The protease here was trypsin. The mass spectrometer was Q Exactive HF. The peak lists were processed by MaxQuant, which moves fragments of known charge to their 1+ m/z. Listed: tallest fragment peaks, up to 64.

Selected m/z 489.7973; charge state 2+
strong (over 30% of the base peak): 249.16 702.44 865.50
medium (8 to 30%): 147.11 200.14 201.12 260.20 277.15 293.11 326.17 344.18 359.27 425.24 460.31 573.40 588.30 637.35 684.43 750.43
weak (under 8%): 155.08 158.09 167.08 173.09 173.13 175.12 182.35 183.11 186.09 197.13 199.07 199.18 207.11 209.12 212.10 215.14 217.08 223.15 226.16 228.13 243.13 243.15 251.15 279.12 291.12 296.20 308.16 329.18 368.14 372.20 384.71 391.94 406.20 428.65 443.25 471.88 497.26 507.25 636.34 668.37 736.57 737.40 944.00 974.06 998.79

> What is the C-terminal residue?
K, that is, lysine.

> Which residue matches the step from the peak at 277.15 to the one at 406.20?
The distance between the peaks is 129.05, which fits the residue mass of glutamate (E), 129.04.

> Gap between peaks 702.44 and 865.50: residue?
Measured gap 163.06 versus residue mass 163.06: a match to tyrosine (Y).

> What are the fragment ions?
147.11 (y1), 173.13 (internal TV-CO), 183.11 (internal TV-H2O), 197.13 (internal LT-H2O), 201.12 (internal TV), 215.14 (internal LT), 243.13 (internal EL), 249.16 (a2), 260.20 (y2), 277.15 (b2), 293.11 (internal YE), 326.17 (internal ELT-H2O), 344.18 (internal ELT), 359.27 (y3), 406.20 (b3), 443.25 (internal ELTV), 460.31 (y4), 507.25 (internal YELT), 573.40 (y5), 684.43 (y6-H2O), 702.44 (y6), 865.50 (y7)

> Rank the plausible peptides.
IYELTVLK [secure, 99%]

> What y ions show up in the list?
y1, y2, y3, y4, y5, y6 and y7.